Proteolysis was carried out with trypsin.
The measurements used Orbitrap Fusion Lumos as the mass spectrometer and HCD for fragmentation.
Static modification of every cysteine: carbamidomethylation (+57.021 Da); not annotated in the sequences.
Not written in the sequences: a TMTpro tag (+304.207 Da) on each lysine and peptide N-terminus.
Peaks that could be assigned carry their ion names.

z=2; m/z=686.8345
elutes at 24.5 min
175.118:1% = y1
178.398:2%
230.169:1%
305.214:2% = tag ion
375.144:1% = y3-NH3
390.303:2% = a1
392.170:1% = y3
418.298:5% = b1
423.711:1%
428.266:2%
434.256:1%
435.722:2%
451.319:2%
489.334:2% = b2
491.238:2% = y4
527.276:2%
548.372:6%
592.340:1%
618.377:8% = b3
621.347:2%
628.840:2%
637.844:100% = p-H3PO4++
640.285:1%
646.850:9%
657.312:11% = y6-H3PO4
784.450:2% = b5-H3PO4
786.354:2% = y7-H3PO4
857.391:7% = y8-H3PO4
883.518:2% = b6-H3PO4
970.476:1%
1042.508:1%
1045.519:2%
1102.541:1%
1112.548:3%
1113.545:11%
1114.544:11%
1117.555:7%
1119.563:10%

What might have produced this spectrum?
1. IAEPS(+79.97)VCGR: 0.99

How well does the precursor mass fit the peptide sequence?
By calculation the m/z is 686.8344, which means an error of +0.1 ppm.

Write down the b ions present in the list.
b1, b2 and b3.

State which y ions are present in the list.
y1, y3 and y4.

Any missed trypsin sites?
None.